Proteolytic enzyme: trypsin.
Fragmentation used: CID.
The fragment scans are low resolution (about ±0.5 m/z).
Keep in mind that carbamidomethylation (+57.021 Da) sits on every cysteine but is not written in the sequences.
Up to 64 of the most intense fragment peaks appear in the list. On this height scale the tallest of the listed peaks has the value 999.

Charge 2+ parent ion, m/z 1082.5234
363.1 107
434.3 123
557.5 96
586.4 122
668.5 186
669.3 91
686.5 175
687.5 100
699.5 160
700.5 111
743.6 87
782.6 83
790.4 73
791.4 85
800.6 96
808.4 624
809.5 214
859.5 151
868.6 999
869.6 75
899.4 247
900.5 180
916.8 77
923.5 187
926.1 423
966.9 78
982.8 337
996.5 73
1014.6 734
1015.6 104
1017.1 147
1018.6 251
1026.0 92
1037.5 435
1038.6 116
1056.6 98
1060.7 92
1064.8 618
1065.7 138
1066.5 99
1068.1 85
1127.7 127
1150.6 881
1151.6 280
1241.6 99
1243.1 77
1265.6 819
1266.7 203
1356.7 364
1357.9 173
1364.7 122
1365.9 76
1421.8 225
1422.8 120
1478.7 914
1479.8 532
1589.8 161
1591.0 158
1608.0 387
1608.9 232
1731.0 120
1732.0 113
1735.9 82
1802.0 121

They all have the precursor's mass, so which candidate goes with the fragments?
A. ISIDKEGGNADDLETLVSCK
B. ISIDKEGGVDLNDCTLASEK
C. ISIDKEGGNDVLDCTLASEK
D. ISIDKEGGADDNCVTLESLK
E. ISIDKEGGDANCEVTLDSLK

ISIDKEGGVDLNDCTLASEK, listed as B. Compare the matched b and y ions: 14 for A, 27 for B, 22 for C, 13 for D and 15 for E.

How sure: 99%
What each peak is: y3 (363.1), y4 (434.3), b5 (557.5), b6-H2O (668.5), b6 (686.5), b6 isotope (687.5), b7 (743.6), b8-H2O (782.6), y7-H2O (790.4), y7-NH3 (791.4), b8 or b15-H2O++ (800.6), y7 (808.4), y7 isotope (809.5), y16-H2O++ (859.5), y16++ (868.6), b9 (899.4), b9 isotope (900.5), y17-H2O++ (916.8), y8 (923.5), y17++ (926.1), y18++ (982.8), b10-H2O (996.5), b10 (1014.6), b10 isotope (1015.6), y19-H2O++ (1017.1), y19++ (1026.0), y9 (1037.5), y9 isotope (1038.6), b11 (1127.7), y10 (1150.6), y10 isotope (1151.6), b12 (1241.6), y11 (1265.6), y11 isotope (1266.7), b13 (1356.7), b13 isotope (1357.9), y12 (1364.7), y12 isotope (1365.9), y13 (1421.8), y13 isotope (1422.8), y14 (1478.7), y14 isotope (1479.8), a15 or y15-H2O (1589.8), y15 (1608.0), y15 isotope (1608.9), b16 (1731.0), b16 isotope (1732.0), y16 (1735.9), b17 (1802.0)